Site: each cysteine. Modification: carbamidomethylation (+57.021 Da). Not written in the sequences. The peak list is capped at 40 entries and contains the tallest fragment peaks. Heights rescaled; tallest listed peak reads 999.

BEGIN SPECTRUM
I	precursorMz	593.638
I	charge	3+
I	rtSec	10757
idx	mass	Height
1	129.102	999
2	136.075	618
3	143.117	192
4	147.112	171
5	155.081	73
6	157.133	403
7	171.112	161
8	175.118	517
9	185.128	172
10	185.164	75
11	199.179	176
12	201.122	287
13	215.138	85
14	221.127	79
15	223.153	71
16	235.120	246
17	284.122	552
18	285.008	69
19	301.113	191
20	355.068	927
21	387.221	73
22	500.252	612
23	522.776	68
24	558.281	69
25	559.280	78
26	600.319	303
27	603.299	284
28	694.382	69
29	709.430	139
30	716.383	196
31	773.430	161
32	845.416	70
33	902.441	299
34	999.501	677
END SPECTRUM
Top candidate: LSTTYTLPGELNQWR [99%]
Modifications: none | Elemental formula: C80H123N21O25 | Bonds covered: 7 of 14 | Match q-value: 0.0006 | Organism: Pseudomonas putida | Precursor neutral mass: 1777.892 Da | Order taken from the database: L1-S2, T3-L7, N12-W14
Assignments:
  999.501 y(8)
  136.075 immonium Y
  500.252 y(8)++
  284.122 internal PGE
  175.118 y(1)
  902.441 y(7)
  201.122 b(2)
  603.299 y(4)
  716.383 y(5)
  845.416 y(6)

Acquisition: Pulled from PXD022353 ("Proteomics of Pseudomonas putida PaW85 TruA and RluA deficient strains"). Organism: Pseudomonas putida KT2440. The sample: strain: PaW85 (KT2440 isogenic); material: whole cells; genotype: rluA deletion; medium: M9 glucose + casamino acids; time: mid-log phase. The proteins had been digested by trypsin. MS used: LTQ Orbitrap XL.